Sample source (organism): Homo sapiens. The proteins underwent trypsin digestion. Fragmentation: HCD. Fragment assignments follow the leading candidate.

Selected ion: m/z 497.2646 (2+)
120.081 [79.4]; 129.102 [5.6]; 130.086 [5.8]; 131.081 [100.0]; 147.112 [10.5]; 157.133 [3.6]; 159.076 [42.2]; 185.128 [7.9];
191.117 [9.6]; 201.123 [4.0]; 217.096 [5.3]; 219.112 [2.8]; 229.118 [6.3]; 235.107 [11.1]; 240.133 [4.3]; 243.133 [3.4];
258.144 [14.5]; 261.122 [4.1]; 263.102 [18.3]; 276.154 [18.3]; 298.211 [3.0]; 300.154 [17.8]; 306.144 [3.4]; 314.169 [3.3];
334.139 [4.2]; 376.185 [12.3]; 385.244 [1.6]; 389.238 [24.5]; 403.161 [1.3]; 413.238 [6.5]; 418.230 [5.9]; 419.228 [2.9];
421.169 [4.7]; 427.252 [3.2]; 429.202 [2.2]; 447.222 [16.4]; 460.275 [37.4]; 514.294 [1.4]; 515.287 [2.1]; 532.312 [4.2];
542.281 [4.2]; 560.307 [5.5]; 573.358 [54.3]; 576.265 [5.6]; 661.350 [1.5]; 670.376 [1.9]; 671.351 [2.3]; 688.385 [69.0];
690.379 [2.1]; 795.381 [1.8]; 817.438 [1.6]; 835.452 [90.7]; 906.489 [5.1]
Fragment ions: 131.081 [a(2)]; 835.452 [y(7)]; 120.081 [immonium F]; 688.385 [y(6)]; 573.358 [y(5)]; 159.076 [b(2)]; 460.275 [y(4)]; 389.238 [y(3)]; 276.154 [y(2)]; 263.102 [FD internal]; 300.154 [DIA internal]; 447.222 [AFDI internal]; 258.144 [y(2)-18]; 376.185 [FDI internal]; 235.107 [FD-28 internal]; 147.112 [y(1)]; 191.117 [AF-28 internal]; 185.128 [IA internal]; 413.238 [DIAL internal]; 229.118 [DI internal]; 418.230 [y(7)(2+)]; 130.086 [y(1)-17]; 129.102 [y(1)-18]; 906.489 [y(8)]; 421.169 [b(4)]; 334.139 [AFD internal]; 201.123 [DI-28 internal]; 157.133 [IA-28 internal]; 306.144 [b(3)]; 243.133 [LE internal]; 314.169 [ALE internal]; 427.252 [IALE internal]; 298.211 [IAL internal]; 219.112 [AF internal]; 670.376 [y(6)-18]; 817.438 [y(7)-18]; 403.161 [b(4)-18]
Candidate: SAFDIALEK
Confidence in the match: near certain
Elemental formula: C45H72N10O15
Precursor error: -3.2 ppm
Bond coverage: 8 of 8
Protein: GA-binding protein subunit beta-2 (GABPB2, Q8TAK5)
Protein positions: 139-147
Taxon: Homo sapiens
Precursor neutral mass: 992.515 Da
Residues whose order the peaks leave open: none